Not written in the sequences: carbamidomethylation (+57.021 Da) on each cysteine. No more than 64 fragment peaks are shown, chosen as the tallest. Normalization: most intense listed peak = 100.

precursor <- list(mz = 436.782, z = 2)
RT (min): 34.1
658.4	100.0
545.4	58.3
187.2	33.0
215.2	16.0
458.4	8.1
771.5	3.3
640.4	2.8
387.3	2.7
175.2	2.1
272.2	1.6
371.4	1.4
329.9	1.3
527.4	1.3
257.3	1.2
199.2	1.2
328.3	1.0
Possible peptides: {"TLISALVR": 0.99}
Modifications: none; Calculated mass: 871.5491 Da; Precursor neutral mass: 871.549 Da; Residues the ladder does not order: L6-V7
Peak assignments:
658.4	100.0 "y6"
545.4	58.3 "y5"
187.2	33.0 "a2"
215.2	16.0 "b2"
458.4	8.1 "y4"
771.5	3.3 "y7"
640.4	2.8 "y6-H2O"
387.3	2.7 "y3"
175.2	2.1 "y1"
272.2	1.6 "unassigned"
371.4	1.4 "unassigned"
329.9	1.3 "unassigned"
527.4	1.3 "y5-H2O"
257.3	1.2 "unassigned"
199.2	1.2 "unassigned"
328.3	1.0 "b3"

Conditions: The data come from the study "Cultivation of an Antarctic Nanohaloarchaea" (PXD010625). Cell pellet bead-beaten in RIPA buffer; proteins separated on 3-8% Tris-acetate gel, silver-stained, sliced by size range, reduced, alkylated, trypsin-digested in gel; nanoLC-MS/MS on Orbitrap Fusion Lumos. Recorded for this sample: run type: fraction series; organism: Candidatus Nanohaloarchaeum antarcticus with Halorubrum lacusprofundi (enrichment co-culture); material: cells (whole cell protein extract); extract: SDS-PAGE gel slice, in-gel trypsin digest; fraction: gel slice 52-95 kDa. For digestion, trypsin was used. MS instrument: Orbitrap Fusion Lumos. Low-resolution MS/MS; allow 0.5 m/z on fragment masses.